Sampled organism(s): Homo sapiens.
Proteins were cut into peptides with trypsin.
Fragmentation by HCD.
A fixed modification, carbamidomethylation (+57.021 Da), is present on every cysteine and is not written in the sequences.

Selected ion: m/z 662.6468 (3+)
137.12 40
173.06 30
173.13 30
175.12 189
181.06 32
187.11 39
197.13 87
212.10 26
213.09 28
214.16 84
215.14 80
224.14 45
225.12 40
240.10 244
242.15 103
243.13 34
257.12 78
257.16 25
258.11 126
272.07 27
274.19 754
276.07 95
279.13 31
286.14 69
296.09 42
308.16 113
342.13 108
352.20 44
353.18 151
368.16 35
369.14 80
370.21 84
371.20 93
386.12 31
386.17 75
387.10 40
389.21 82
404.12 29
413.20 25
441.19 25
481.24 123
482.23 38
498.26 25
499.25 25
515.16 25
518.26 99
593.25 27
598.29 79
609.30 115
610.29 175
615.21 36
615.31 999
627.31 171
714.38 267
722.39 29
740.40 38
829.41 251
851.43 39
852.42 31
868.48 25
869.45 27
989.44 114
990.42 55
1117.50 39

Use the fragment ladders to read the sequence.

Charge 3+ and m/z 662.6468 put the neutral mass of the precursor at 1984.919 Da.

y series, C-terminal end first, starting from the mass of water plus a proton (19.018):
y1 175.12: +156.10 = R
y2 274.19: +99.07 = V
y3 389.21: +115.02 = D
y4 518.26: +129.05 = E
y5 615.31: +97.05 = P
y6 714.38: +99.07 = V
y7 829.41: +115.03 = D
y8 989.44: +160.03 = C(+57.02)
y9 1117.50: +128.06 = Q
Last y ion to whole peptide (MH+): 868.43 = an unassigned stretch

b series, N-terminal residue first, counted from a proton (1.007):
b2 242.15: +241.14 = possibly L/I + Q
b3 370.21: +128.06 = Q
b4 498.26: +128.05 = Q
b5 627.31: +129.05 = E
b6 740.40: +113.09 = L/I
b7 869.45: +129.05 = E

So far the sequence reads (241.14 Da)QQELEQCDVPEDVR, with masses in place of the unread parts. Read L as L or I.

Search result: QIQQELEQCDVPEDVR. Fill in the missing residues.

- QI: calculated 241.143, observed 241.14
The peptide's calculated mass is 1984.916 Da.

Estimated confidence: 99%
Peak annotations: 175.12 (y1) | 197.13 (internal VP) | 214.16 (a2) | 215.14 (internal EL-28) | 224.14 (b2-18) | 225.12 (b2-17) | 240.10 (internal QE-18) | 242.15 (b2) | 243.13 (internal EL) | 257.12 (internal QQ) | 257.16 (y2-17) | 258.11 (internal QE) | 274.19 (y2) | 276.07 (internal CD) | 308.16 (y5^2) | 342.13 (internal PED) | 352.20 (b3-18) | 353.18 (b3-17) | 368.16 (internal QQE-18) | 370.21 (b3) | 371.20 (internal QEL) | 386.17 (internal QQE) | 389.21 (y3) | 404.12 (internal QCD) | 481.24 (b4-17) | 498.26 (b4) | 499.25 (internal IQQE) | 518.26 (y4) | 598.29 (y5-17) | 609.30 (b5-18) | 610.29 (b5-17) | 615.31 (y5) | 627.31 (b5) | 714.38 (y6) | 722.39 (b6-18) | 740.40 (b6) | 829.41 (y7) | 851.43 (b7-18) | 852.42 (b7-17) | 869.45 (b7) | 989.44 (y8) | 1117.50 (y9)